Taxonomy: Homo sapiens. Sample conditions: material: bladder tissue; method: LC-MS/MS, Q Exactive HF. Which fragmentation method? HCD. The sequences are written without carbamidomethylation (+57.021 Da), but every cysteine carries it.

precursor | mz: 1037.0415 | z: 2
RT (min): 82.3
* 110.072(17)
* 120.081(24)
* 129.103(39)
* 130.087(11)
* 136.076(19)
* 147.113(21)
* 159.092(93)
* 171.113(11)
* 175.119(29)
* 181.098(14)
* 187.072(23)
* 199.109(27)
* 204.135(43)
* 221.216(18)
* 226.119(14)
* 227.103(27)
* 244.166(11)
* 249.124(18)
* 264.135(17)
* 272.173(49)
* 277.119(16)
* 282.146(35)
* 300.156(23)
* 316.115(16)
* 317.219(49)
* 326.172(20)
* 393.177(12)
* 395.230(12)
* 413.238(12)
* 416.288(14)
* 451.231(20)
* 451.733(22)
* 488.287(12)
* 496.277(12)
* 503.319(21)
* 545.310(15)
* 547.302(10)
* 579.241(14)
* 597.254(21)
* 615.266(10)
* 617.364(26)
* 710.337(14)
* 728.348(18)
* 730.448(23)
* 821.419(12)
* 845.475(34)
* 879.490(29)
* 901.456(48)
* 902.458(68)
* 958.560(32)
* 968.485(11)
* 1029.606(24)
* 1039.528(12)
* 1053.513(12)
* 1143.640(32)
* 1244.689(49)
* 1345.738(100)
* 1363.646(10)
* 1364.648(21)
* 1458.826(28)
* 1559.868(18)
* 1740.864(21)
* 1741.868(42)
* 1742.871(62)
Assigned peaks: {"147.113": "y1 +K", "204.135": "y2 +G", "317.219": "y3 +L", "416.288": "y4 +V", "503.319": "y5 +S", "617.364": "y6 +N", "730.448": "y7 +L", "845.475": "y8 +D", "958.560": "y9 +L", "1029.606": "y10 +A", "1143.640": "y11 +N", "1244.689": "y12 +T", "1345.738": "y13 +T", "1458.826": "y14 +L", "1559.868": "y15 +T", "879.490": "y17^2 +PT", "187.072": "b2 +AD", "316.115": "b3 +E", "615.266": "b6 +PTT", "728.348": "b7 +L", "129.103": "y1-18", "130.087": "y1-17", "597.254": "b6-18", "710.337": "b7-18", "171.113": "int. LG", "181.098": "int. PT-18", "199.109": "int. PT", "227.103": "int. EP", "282.146": "int. PTT-18", "300.156": "int. PTT", "413.238": "int. PTTL"}
Putative peptide: ADEPTTLTTNALDLNSVLGK, probability 0.99
Mods: none
Elemental formula: C88H149N23O34
Share of listed intensity explained: 52%
Backbone bonds with an ion: 17 of 19
Protein match: Aminoacyl tRNA synthase complex-interacting multifunctional protein 2 (AIMP2, Q13155)
Residues: 95-114
Species: Homo sapiens
Measured neutral mass: 2072.068 Da
Residues whose order the peaks leave open: A1-D2, P4-T5